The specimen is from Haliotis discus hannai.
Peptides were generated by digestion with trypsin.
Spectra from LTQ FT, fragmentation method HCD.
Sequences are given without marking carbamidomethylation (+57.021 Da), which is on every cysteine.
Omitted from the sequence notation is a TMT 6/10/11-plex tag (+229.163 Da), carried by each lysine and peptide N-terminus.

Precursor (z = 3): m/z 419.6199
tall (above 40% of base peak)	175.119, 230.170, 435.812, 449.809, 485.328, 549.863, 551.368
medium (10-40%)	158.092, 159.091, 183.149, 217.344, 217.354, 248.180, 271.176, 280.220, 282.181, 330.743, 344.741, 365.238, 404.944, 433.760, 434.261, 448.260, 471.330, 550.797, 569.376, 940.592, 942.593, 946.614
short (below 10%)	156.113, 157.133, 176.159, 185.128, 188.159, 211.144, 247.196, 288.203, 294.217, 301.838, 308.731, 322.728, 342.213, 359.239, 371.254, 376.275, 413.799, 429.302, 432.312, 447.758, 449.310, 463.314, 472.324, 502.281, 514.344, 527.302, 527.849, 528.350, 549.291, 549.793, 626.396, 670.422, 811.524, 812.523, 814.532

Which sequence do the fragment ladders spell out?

The 3+ precursor at m/z 419.6199 corresponds to a neutral mass of 1255.838 Da.

Beginning at water plus a proton (19.018), read the y ions from the C-terminus:
y1 175.119: +156.101 = R
y2 288.203: +113.084 = L/I
y3 359.239: +71.036 = A
y4 472.324: +113.085 = L/I
y5 569.376: +97.052 = P
y6 670.422: +101.046 = T
The gap from the last y ion to the whole peptide (MH+) is 586.42, which corresponds to K(+229.16) with the terminal +229.16

Calculated mass 1255.838 Da; matched peptide KTPLAIR. The mass differences alone cannot distinguish L from I.

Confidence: 99%
Peak assignments: {"175.119": "y1", "449.809": "b4 2+", "230.170": "intact tag", "485.328": "b5 2+", "344.741": "b2 2+", "569.376": "y5", "158.092": "y1-NH3", "282.181": "internal PLA", "271.176": "y2-NH3", "670.422": "y6", "294.217": "b1 2+", "359.239": "y3", "472.324": "y4", "342.213": "y3-NH3", "288.203": "y2"}